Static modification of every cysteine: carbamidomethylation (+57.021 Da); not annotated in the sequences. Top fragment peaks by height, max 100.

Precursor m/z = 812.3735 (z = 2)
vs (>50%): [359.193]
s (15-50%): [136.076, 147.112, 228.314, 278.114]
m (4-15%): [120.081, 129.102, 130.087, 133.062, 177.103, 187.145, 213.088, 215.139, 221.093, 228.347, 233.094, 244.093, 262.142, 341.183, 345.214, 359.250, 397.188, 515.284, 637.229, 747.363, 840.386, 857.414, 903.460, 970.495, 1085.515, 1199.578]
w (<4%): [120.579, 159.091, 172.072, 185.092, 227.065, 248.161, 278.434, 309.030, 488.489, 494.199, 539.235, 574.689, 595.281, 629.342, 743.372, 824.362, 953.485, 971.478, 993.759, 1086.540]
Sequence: YGGFNDLNNNGVPDK - firm
Calculated mass: 1622.7325 Da | Error: -0.0 ppm | Bond coverage: 11 of 14 | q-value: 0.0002
Annotation: 147.11 -> y1 | 262.14 -> y2 | 359.19 -> y3 | 515.28 -> y5 | 743.37 -> y7 | 857.41 -> y8 | 970.50 -> y9 | 1085.52 -> y10 | 1199.58 -> y11 | 221.09 -> b2 | 278.11 -> b3 | 539.24 -> b5 | 129.10 -> y1-18 | 130.09 -> y1-17 | 341.18 -> y3-18 | 840.39 -> y8-17 | 953.49 -> y9-17 | 637.23 -> b6-17 | 172.07 -> NG internal | 185.09 -> PD-28 internal | 213.09 -> PD internal | 120.08 -> Imm-F | 136.08 -> Imm-Y

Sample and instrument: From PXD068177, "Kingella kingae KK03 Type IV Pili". Taxonomy: Kingella kingae PYKK081. Experimental condition: strain: KK03; genotype: wild type; material: purified type IV pili; medium: chocolate agar. enzyme=trypsin. For these measurements the instrument was Orbitrap Exploris 480.